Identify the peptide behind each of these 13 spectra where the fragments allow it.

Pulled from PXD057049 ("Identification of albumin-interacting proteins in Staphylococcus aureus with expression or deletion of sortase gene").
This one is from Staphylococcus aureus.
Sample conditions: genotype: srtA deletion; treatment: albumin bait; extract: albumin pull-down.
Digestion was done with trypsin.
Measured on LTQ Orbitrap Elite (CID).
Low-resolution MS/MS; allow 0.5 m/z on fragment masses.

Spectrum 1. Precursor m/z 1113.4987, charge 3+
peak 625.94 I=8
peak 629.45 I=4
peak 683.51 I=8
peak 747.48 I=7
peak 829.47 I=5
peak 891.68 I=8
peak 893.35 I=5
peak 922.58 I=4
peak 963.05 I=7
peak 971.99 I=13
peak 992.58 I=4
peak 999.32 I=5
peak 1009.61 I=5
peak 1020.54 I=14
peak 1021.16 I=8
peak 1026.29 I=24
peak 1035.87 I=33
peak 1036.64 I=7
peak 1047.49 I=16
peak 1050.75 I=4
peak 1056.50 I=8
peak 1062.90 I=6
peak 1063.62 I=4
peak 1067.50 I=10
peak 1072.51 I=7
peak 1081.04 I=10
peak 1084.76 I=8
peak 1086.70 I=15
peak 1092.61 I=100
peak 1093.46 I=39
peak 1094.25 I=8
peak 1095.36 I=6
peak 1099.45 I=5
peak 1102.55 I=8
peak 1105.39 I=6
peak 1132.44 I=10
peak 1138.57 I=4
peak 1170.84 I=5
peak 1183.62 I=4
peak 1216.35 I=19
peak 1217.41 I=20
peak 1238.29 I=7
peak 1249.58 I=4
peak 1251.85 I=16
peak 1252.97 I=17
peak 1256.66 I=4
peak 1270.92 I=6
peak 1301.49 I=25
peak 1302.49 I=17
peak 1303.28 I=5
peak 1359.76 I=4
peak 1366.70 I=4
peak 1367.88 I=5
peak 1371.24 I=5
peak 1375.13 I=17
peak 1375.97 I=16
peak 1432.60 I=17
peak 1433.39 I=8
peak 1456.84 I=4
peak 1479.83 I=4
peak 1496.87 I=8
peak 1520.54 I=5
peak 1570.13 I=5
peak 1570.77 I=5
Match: TVM[Oxidation]ENFVAFVDKC[Carbamidomethyl]C[Carbamidomethyl]AADDKEAC[Propionamide]FAVEGPK - 35%
Marked peaks:
y7	747.48
y9	992.58
y11	1249.58
y13	1479.83
y18++	1035.87
y19++	1092.61
y21++	1216.35
y22++	1251.85
y23++	1301.49

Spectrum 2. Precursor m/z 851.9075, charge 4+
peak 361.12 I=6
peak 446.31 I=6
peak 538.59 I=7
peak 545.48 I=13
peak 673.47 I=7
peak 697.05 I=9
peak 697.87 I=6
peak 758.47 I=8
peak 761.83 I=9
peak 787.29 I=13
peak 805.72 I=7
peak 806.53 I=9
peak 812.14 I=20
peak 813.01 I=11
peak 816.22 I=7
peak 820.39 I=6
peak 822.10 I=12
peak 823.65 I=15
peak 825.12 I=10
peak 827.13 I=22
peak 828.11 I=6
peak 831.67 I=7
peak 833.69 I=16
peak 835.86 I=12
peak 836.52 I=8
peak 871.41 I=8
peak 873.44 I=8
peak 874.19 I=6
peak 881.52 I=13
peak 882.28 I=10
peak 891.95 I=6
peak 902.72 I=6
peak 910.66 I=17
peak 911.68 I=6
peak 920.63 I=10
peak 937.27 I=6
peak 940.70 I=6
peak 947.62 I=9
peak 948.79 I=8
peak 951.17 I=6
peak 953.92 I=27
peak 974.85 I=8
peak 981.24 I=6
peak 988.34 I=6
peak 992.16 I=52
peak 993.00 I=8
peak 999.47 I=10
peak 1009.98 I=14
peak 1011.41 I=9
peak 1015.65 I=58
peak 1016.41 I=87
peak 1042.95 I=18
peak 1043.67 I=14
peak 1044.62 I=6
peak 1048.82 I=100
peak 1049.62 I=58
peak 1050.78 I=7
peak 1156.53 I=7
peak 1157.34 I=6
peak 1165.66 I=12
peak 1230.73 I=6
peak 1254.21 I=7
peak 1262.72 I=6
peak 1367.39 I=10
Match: no peptide assigned

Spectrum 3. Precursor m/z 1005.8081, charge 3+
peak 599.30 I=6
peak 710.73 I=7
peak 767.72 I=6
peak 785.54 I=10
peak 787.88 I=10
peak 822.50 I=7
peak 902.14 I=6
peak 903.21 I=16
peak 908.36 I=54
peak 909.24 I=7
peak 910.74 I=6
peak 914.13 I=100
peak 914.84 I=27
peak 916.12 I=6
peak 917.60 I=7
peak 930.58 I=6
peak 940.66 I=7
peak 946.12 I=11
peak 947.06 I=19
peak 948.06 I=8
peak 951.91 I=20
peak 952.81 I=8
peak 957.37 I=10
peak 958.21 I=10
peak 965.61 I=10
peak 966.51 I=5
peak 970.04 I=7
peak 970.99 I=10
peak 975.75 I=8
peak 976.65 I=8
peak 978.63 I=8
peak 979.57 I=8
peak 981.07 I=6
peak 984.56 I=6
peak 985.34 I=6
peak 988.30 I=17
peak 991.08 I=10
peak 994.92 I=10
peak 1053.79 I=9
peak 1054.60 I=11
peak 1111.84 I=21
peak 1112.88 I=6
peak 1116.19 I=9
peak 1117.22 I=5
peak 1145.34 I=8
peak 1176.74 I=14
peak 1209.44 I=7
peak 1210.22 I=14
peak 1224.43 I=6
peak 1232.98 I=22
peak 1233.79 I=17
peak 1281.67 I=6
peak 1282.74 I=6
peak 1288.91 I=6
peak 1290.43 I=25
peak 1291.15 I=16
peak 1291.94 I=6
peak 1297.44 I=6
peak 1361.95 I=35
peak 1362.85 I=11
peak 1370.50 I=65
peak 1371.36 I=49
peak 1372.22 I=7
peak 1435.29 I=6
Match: YIC[Carbamidomethyl]DNQDTISSKLKEC[Carbamidomethyl]C[Carbamidomethyl]DK[Carboxymethyl]PLLEK - 40%; or YIC[Carbamidomethyl]DNQDTISSK[Carboxymethyl]LKEC[Carbamidomethyl]C[Carbamidomethyl]DKPLLEK - 15%; or YIC[Carbamidomethyl]DNQDTISSKLK[Carboxymethyl]EC[Carbamidomethyl]C[Carbamidomethyl]DKPLLEK - 15%
The doubt is over which residue is modified.
Marked peaks under the best match:
y5	599.30
y6	785.54
y15++	947.06
y18++	1111.84
y20++	1232.98
y21++	1290.43
b11	1297.44
b16++	978.63
b18++	1116.19
b23++	1435.29
b23+++	957.37
y22+++ or b22+++	914.13
y22++ or b22++	1370.50

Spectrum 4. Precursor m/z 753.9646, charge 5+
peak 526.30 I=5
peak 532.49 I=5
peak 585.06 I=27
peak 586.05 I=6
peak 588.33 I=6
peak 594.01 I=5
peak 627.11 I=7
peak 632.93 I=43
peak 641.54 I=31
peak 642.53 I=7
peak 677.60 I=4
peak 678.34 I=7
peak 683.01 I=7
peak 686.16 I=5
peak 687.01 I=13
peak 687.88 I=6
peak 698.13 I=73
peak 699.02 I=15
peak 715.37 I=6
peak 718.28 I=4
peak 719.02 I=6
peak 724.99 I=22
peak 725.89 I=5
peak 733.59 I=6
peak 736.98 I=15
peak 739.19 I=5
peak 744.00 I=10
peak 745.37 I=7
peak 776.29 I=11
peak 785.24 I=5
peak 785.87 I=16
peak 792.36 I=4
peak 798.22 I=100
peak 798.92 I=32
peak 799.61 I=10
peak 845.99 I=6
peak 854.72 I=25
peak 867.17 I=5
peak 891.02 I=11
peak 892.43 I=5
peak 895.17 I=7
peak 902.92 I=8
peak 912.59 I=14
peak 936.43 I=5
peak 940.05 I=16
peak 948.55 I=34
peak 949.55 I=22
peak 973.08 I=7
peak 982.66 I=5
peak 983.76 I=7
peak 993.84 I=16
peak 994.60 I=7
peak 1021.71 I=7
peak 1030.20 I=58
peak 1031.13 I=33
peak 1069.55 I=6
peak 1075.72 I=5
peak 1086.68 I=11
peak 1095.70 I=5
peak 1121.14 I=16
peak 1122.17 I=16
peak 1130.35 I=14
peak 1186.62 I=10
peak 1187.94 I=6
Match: C[Carbamidomethyl]C[Carbamidomethyl]TKPESERMPC[Propionamide]TEDYLSLILNRLC[Carbamidomethyl]VLHEK - 35%
Marked peaks:
y4	526.30
y9++	585.06
y10++	641.54
y11++	698.13
y13++	798.22
y14++	854.72
y16++	993.84
b6	776.29
b14++	891.02
b15++	948.55
b15+++	632.93
b16++	1030.20
b16+++	687.01
b17++	1086.68
b17+++	724.99
b18-H2O++	1121.14
b18++ or b9-H2O	1130.35
b19++ or y19-H2O++	1186.62

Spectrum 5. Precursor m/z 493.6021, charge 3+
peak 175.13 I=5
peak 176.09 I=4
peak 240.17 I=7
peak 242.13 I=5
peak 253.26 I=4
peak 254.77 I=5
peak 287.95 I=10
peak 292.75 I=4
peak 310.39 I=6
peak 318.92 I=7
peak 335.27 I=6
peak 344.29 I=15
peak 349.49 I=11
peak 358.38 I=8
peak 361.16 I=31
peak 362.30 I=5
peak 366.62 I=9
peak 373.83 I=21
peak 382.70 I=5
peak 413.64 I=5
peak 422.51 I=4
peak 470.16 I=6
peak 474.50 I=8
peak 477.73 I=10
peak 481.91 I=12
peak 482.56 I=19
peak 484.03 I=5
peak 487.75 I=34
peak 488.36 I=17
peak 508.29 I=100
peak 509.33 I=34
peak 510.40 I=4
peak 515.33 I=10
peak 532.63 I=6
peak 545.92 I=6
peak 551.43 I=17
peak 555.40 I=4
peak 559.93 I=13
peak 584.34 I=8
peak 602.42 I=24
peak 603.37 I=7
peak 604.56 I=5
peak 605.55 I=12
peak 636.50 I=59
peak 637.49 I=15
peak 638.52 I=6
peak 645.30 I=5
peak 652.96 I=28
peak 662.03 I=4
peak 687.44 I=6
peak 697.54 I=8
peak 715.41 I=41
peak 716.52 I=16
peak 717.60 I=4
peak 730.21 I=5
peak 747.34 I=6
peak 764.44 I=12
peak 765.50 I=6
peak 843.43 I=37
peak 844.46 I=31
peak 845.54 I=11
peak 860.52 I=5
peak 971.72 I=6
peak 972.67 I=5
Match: LR[Methyl]C[Carbamidomethyl]ASIQKFGER - 85%
Marked peaks:
y1	175.13
y3	361.16
y4	508.29
y5	636.50
y6	764.44
y6++	382.70
b4	515.33
b5	602.42
b6	715.41
b6++	358.38
b7	843.43
b8	971.72
b9++	559.93
b11++	652.96
y7-NH3	860.52
b5-H2O	584.34
y6-H2O++ or b9+++	373.83
parent-H2O+++	487.75
y3 iso1	362.30
y4 iso1	509.33
b5 iso1	603.37
y5 iso1	637.49
b6 iso1	716.52
y6 iso1	765.50

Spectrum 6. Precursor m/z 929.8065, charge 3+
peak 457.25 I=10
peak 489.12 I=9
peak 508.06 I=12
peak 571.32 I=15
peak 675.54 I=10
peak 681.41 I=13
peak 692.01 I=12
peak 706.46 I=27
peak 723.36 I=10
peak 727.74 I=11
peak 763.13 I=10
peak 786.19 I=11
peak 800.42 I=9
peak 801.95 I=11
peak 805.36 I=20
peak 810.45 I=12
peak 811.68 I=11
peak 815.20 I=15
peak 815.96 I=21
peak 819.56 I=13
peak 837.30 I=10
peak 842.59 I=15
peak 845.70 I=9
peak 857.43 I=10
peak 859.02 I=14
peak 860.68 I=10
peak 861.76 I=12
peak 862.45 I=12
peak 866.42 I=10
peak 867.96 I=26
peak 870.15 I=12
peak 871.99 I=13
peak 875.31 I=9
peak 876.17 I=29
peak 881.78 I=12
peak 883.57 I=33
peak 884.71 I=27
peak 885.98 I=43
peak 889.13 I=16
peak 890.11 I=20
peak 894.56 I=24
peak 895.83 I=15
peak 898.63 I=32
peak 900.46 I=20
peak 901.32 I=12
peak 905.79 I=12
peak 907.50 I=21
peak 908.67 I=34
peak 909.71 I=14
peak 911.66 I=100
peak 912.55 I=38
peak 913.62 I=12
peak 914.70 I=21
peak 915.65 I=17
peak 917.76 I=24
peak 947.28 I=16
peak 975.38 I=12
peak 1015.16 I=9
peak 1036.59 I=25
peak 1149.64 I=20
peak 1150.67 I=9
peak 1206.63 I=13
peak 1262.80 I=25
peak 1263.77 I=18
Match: YVNGKIYSNKNNELITTQPADFEK with an M+1 precursor - 70%
Marked peaks:
y6	706.46
y9	1036.59
y10	1149.64
y17++	975.38
b6	675.54
b13++	763.13
b14++	819.56
b15++	876.17
b8-H2O	907.50
b8-NH3	908.67
y11 or y22++	1262.80
b8-NH3 iso1	909.71
y10 iso1	1150.67

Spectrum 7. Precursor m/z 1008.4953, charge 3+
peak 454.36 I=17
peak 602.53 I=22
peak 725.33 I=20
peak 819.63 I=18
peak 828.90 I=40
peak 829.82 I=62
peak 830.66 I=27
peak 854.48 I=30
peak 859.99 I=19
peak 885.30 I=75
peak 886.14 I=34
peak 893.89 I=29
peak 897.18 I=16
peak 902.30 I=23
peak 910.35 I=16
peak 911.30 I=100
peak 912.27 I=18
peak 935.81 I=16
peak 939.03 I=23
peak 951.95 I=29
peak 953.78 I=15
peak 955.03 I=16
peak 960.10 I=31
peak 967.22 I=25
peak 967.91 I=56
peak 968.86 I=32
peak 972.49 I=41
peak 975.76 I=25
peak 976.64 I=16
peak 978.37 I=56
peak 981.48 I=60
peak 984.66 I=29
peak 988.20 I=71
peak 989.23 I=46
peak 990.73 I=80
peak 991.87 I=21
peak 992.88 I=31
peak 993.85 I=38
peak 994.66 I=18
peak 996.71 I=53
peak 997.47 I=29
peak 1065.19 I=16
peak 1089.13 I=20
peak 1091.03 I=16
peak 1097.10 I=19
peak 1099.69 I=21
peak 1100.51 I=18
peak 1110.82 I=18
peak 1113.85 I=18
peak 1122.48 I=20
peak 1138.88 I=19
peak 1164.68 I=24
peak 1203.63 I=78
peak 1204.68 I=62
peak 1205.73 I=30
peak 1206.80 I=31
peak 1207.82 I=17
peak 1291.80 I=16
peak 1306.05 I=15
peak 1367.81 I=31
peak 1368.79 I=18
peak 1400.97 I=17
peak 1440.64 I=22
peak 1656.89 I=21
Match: SHC[Carbamidomethyl]IAEVE[Methyl]KDAIPENLPPLTADFAEDK - 15%; or SHC[Carbamidomethyl]IAEVEKD[Methyl]AIPENLPPLTADFAEDK - 10%; or SHC[Carbamidomethyl]IAEVEK[Methyl]DAIPENLPPLTADFAEDK - 5%; or SHC[Carbamidomethyl]IAE[Methyl]VEKDAIPENLPPLTADFAEDK - 5%
The doubt is over which residue is modified.
Marked peaks under the best match:
y11	1203.63
y11++	602.53
y15	1656.89
y15++	828.90
y16++	885.30
y18++	978.37
b12	1367.81
b15++	854.48
b16++	911.30
y11 iso1	1204.68
b12 iso1	1368.79

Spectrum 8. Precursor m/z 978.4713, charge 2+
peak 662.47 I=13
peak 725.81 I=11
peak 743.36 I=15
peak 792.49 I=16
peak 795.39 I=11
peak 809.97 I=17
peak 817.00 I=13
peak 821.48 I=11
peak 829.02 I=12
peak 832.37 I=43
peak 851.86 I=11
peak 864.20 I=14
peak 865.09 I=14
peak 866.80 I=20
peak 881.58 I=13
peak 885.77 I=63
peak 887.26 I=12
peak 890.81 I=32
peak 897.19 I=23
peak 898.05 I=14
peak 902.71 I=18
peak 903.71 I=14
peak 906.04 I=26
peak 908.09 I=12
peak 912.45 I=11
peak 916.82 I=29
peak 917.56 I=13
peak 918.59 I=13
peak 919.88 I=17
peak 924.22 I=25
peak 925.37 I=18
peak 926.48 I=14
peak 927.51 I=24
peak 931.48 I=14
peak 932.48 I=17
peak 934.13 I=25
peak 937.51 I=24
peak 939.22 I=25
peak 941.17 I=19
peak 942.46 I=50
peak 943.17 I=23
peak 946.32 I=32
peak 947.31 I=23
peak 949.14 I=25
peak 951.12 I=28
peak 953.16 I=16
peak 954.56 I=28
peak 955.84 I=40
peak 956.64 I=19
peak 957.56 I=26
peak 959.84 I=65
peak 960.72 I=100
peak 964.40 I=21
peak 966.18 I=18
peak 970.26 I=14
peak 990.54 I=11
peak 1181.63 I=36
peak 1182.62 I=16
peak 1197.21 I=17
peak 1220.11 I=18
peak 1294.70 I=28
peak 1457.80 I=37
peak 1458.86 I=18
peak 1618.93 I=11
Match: no peptide assigned

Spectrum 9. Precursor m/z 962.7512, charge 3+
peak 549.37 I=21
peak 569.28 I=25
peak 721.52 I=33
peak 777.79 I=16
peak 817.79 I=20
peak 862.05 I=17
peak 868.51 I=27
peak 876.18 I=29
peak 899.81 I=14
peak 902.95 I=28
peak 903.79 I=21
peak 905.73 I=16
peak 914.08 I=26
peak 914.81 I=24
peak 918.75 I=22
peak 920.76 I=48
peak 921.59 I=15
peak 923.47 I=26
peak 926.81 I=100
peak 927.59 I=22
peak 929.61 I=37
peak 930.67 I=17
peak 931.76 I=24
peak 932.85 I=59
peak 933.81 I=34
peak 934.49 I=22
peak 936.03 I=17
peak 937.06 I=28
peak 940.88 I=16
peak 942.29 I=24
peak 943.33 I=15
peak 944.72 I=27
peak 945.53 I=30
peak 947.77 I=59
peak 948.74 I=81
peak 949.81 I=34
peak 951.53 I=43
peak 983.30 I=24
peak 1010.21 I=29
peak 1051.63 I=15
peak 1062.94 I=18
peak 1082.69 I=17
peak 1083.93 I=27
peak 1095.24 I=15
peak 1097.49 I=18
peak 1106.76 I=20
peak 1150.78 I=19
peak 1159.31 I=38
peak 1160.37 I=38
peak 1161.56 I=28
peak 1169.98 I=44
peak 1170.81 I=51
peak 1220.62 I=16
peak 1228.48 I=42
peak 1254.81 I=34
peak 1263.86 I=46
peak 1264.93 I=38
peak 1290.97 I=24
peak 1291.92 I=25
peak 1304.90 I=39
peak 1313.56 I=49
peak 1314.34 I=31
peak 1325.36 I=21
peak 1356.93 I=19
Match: TC[Carbamidomethyl]VADESHAGC[Carbamidomethyl]EKSLHTLFGDELC[Carbamidomethyl]K and a sodium ion in place of a proton (+21.982 Da), position not fixed by the fragments - 90%
Marked peaks:
y4	549.37
y6	721.52
y7	868.51
y9	1082.69
y16++	947.77
y17++	983.30
y18++	1051.63
y19++	1095.24
y20++	1159.31
y21++	1228.48
y22++	1263.86
y23++	1313.56
b5	569.28
b14++	777.79
b16++	902.95
b18++	1010.21
b19++	1083.93
b21++	1169.98
b23++	1290.97

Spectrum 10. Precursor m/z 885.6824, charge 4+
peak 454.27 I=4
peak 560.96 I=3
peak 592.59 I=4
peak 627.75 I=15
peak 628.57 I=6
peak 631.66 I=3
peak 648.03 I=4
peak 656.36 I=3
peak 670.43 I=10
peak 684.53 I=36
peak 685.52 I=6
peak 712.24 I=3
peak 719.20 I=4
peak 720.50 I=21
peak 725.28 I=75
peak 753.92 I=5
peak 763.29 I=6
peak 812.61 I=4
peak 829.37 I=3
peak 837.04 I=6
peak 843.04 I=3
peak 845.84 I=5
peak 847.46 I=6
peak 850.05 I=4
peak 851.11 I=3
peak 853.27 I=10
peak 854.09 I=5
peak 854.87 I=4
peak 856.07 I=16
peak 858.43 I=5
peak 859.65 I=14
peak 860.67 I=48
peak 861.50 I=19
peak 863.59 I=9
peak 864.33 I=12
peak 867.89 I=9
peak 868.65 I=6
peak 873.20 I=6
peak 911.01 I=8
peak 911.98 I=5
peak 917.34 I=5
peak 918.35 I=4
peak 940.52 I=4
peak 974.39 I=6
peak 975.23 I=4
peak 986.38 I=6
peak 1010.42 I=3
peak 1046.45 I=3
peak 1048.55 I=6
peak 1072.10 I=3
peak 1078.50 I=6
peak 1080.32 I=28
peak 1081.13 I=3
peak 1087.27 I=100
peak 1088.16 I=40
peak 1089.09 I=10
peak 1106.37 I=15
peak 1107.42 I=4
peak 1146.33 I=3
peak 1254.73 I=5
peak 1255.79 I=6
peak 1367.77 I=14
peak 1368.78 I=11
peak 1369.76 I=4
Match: none found

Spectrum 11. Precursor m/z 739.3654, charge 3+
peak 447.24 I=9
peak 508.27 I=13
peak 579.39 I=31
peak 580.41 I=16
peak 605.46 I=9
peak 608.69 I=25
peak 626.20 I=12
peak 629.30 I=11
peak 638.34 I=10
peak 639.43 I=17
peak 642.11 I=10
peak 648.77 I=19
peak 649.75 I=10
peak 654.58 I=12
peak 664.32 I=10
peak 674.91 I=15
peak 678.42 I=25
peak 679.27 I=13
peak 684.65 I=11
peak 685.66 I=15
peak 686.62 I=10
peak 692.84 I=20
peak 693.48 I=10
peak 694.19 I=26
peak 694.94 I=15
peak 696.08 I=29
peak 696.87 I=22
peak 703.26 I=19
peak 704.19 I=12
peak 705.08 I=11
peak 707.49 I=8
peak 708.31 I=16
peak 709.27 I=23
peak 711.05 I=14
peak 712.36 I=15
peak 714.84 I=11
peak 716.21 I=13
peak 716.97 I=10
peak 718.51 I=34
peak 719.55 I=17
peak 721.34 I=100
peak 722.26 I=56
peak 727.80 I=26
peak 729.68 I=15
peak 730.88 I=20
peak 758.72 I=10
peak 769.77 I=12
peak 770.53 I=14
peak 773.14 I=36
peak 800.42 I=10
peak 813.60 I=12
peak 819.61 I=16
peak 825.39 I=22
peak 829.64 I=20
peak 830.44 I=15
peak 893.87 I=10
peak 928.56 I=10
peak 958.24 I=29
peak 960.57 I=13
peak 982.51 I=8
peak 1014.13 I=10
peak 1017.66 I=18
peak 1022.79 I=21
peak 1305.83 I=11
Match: ATEEQLKTVM[Oxidation]EN[Deamidated]FVAFVDK - 95%
Marked peaks:
y4	508.27
y5	579.39
y6	678.42
y7	825.39
y12++	709.27
y13++	773.14
y14++	829.64
y15++	893.87
y16++	958.24
y17++	1022.79
b7	800.42
b14++	819.61
b16++	928.56
y5 iso1	580.41
y6 iso1	679.27

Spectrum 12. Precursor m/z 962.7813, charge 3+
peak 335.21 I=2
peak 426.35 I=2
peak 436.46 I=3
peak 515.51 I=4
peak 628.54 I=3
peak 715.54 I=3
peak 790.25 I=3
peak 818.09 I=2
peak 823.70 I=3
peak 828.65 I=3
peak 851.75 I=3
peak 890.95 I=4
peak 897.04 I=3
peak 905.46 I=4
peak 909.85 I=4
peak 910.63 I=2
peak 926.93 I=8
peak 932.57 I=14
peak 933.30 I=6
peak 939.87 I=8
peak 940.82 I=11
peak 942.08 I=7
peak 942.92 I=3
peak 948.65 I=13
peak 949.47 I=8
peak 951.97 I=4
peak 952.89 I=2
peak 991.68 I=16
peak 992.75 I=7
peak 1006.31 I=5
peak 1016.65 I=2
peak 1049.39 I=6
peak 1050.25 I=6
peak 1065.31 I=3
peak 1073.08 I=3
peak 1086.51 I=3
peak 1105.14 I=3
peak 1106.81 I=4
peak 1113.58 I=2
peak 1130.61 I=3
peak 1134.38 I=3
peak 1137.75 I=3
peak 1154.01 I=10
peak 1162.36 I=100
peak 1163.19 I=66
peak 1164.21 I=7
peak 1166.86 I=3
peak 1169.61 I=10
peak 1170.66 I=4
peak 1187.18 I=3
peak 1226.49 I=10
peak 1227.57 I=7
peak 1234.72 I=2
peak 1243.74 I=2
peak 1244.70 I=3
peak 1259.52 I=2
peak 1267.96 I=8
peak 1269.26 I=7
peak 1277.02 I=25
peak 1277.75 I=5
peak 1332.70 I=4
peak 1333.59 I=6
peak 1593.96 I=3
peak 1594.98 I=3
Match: C[Propionamide]C[Carbamidomethyl]TKPESERMPC[Carbamidomethyl]TEDYLSLILNR - 90%
Marked peaks:
y5	628.54
y6	715.54
y7	828.65
y8	991.68
y15++	940.82
y18++	1113.58
y20++	1226.49
y21++	1277.02
b2	335.21
b6	790.25
b8	1006.31
b14++	890.95
b15++	948.65
b17++	1086.51
b15-NH3++ or b15-H2O++	939.87
b9 or y19++	1162.36
y8 iso1	992.75

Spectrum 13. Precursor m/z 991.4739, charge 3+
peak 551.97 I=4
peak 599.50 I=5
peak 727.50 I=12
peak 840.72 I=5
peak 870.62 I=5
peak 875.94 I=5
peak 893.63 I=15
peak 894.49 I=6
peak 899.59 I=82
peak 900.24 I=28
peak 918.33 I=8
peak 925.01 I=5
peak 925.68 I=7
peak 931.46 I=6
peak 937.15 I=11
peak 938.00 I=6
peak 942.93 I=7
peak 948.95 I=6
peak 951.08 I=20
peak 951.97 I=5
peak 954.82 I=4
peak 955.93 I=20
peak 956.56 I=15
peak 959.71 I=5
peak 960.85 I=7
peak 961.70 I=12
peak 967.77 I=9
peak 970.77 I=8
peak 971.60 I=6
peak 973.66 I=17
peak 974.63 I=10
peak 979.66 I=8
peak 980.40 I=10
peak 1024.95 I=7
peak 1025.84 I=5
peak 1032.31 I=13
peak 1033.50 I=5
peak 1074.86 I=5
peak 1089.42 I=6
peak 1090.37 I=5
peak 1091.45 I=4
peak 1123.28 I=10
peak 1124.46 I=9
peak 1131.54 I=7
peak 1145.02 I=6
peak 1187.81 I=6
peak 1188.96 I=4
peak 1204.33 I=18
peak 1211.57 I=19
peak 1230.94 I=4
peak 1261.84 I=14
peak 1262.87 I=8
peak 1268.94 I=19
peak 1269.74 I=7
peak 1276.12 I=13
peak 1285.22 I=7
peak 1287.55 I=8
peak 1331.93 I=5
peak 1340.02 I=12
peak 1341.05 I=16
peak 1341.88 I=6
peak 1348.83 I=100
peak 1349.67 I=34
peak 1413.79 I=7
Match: YIC[Carbamidomethyl]EN[Deamidated]QDSISSKLKEC[Carbamidomethyl]C[Carbamidomethyl]EKPLLEK - 50%; or YIC[Carbamidomethyl]ENQ[Deamidated]DSISSKLKEC[Carbamidomethyl]C[Carbamidomethyl]EKPLLEK - 35%
The doubt is over which residue is modified.
Marked peaks under the best match:
y5	599.50
y6	727.50
y15++	925.01
y20++	1204.33
y21++	1268.94
y22++	1348.83
b10	1211.57
b23++	1413.79
y10-H2O	1287.55